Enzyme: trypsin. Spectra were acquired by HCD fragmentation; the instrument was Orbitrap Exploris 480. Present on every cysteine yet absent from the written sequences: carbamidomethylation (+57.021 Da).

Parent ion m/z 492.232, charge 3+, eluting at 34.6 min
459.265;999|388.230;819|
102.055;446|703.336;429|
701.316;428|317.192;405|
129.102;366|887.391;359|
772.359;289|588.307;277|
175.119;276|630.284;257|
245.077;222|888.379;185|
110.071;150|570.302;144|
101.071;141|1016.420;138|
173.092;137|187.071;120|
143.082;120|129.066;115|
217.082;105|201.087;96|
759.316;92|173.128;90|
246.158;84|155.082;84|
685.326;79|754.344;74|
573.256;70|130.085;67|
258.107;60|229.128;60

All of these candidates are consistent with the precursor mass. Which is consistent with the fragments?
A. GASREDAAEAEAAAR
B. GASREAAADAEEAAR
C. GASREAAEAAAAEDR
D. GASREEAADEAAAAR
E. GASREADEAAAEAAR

Answer: D
Matching b and y ions: 7 for A, 4 for B, 4 for C, 13 for D and 6 for E.

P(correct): 99%
Labelled peaks: 175.119 [y1], 246.158 [y2], 317.192 [y3], 388.230 [y4], 459.265 [y5], 588.307 [y6], 703.336 [y7], 129.066 [b2], 630.284 [b6], 701.316 [b7], 772.359 [b8], 887.391 [b9], 1016.420 [b10], 229.128 [y2-NH3], 570.302 [y6-H2O], 685.326 [y7-H2O], 754.344 [b8-H2O], 101.071 [a2], 143.082 [int AA], 173.092 [int EA-CO], 187.071 [int AD], 201.087 [int EA], 217.082 [int DE-CO], 245.077 [int DE], 258.107 [int AAD], 102.055 [imm(E)]